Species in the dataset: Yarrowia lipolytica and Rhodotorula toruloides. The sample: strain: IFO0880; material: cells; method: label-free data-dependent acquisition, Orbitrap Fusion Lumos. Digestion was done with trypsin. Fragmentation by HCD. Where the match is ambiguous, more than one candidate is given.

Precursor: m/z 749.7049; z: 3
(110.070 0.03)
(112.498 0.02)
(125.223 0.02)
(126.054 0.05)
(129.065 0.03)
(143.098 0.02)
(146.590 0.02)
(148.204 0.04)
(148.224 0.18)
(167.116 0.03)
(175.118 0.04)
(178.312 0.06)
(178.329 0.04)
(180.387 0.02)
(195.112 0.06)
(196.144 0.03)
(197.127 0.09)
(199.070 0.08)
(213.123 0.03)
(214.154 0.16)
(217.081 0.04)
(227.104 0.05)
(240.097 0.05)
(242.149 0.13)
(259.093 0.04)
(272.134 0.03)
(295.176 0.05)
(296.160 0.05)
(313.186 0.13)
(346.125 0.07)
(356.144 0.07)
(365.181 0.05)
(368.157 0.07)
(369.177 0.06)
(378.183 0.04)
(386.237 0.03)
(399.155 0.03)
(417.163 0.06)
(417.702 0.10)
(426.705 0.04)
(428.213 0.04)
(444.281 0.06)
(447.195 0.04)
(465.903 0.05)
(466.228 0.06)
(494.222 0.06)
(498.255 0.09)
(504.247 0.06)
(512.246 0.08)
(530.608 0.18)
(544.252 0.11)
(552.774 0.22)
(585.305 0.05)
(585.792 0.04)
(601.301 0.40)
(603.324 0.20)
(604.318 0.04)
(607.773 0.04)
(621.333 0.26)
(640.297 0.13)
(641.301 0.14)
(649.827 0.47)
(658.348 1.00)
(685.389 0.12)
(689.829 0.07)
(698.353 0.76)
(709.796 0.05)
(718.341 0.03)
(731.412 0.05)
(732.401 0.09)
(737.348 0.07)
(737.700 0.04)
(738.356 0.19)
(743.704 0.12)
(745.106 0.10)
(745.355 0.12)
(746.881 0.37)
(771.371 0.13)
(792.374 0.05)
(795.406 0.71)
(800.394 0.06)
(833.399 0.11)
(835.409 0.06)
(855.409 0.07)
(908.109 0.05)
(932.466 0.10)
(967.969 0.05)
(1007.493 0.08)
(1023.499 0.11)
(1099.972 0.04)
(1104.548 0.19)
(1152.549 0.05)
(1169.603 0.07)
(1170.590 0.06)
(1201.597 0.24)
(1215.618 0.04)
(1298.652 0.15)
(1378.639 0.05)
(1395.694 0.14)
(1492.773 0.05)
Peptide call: QLASEEPPPPPPPHDPPTTSR
Estimated probability: 99%
Molecular formula: C99H151N27O33
Precursor mass error: -1.7 ppm
Matched intensity: 63%
Bonds covered: 11 of 20
Taxon: Rhodotorula toruloides
Order not fixed by the main ion series: Q1-L2, S4-E6, P13-D15, P16-S20
Ion assignments: 110.070 [imm. H] | 175.118 [y1] | 195.112 [int. PP] | 199.070 [int. SE-H2O] | 214.154 [a2] | 217.081 [int. SE] | 227.104 [int. EP] | 242.149 [b2] | 259.093 [int. EE] | 295.176 [b3-H2O] | 296.160 [b3-NH3] | 313.186 [b3] | 346.125 [int. SEE] | 356.144 [int. EEP] | 378.183 [y7-H2O²⁺] | 417.163 [int. ASEE] | 447.195 [int. PPHD] | 504.247 [y9²⁺] | 544.252 [y10-NH3²⁺] | 552.774 [y10²⁺] | 601.301 [y11²⁺] | 640.297 [b6-H2O] | 641.301 [int. PPPPHD] | 649.827 [y12²⁺] | 658.348 [y6] | 689.829 [y13-NH3²⁺] | 698.353 [y13²⁺] | 737.348 [b7-H2O] | 738.356 [y14-NH3²⁺] | 743.704 [p-H2O³⁺] | 746.881 [y14²⁺] | 795.406 [y15²⁺] | 835.409 [b16-NH3²⁺] | 967.969 [y18²⁺] | 1007.493 [y9] | 1104.548 [y10] | 1201.597 [y11] | 1298.652 [y12] | 1395.694 [y13] | 1492.773 [y14]
Further peaks fit a co-eluting peptide: QQQLGEPPRQEPTQPEEPAHDPYAPR/4 at m/z 749.61, with 603.324 [y5] | 855.409 [y7] | 1023.499 [y9] | 1152.549 [y10] | 1378.639 [y12]